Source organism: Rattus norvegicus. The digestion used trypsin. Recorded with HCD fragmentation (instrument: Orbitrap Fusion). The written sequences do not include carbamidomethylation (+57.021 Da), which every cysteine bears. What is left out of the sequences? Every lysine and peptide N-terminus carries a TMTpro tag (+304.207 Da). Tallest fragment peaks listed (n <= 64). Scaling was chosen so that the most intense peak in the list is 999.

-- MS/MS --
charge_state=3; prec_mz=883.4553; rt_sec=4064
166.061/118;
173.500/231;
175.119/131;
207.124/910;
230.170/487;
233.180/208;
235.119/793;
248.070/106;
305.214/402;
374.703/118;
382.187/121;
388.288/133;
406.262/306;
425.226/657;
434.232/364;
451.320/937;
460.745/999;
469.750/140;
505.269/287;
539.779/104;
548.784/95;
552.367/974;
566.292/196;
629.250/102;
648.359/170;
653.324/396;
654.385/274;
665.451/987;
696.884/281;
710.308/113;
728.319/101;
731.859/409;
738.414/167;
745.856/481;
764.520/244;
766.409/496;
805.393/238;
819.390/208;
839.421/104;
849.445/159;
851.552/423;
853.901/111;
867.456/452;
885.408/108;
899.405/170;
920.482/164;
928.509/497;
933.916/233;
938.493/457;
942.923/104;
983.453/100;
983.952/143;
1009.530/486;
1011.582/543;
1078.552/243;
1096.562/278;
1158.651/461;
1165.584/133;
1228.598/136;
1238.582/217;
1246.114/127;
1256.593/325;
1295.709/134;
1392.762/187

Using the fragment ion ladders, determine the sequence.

The precursor appears at m/z 883.4553 with charge 3+; its neutral mass is 2647.344 Da.

Series: y; read from: C-terminus; start: water plus a proton (19.018):
y1 451.320: +432.302 = K(+304.21)
y2 552.367: +101.047 = T
y3 665.451: +113.084 = L/I
y4 764.520: +99.069 = V
y5 851.552: +87.032 = S
y6 1011.582: +160.030 = C(+57.02)
y7 1158.651: +147.069 = F
y8 1295.709: +137.058 = H
y9 1392.762: +97.053 = P
Step from the last y ion to MH+: 1255.59 = unidentified residues

b series, read from the N-terminus, beginning at a proton (1.007):
b1 406.262: +405.255 = T with the terminal +304.21
b2 566.292: +160.030 = C(+57.02)
b3 653.324: +87.032 = S
b4 766.409: +113.085 = L/I
b5 867.456: +101.047 = T
b6 938.493: +71.037 = A
b7 1009.530: +71.037 = A
b8 1096.562: +87.032 = S
b9 1256.593: +160.031 = C(+57.02)

It matches TCSLTAASCPHFCSVLTK, which is 2647.342 Da by calculation. These steps cannot tell L from I.

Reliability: 99%
Explained peaks: int PH-CO = 207.124 | int PH = 235.119 | int CS = 248.070 | whole tag = 305.214 | int PHF = 382.187 | b1 = 406.262 | y1 = 451.320 | y2 = 552.367 | b2 = 566.292 | int PHFCS = 629.250 | y8 2+ = 648.359 | b3 = 653.324 | y3 = 665.451 | y9 2+ = 696.884 | int PHFCSV = 728.319 | a4 = 738.414 | b11 2+ = 745.856 | y4 = 764.520 | b4 = 766.409 | b12 2+ = 819.390 | b5-H2O = 849.445 | y5 = 851.552 | b5 = 867.456 | b13 2+ = 899.405 | b6-H2O = 920.482 | b14-H2O 2+ = 933.916 | b6 = 938.493 | b14 2+ = 942.923 | b15-H2O 2+ = 983.453 | b15-H2O 2+ M+1 = 983.952 | b7 = 1009.530 | y6 = 1011.582 | b8-H2O = 1078.552 | b8 = 1096.562 | y7 = 1158.651 | a9 = 1228.598 | b9-H2O = 1238.582 | b9 = 1256.593 | y8 = 1295.709 | y9 = 1392.762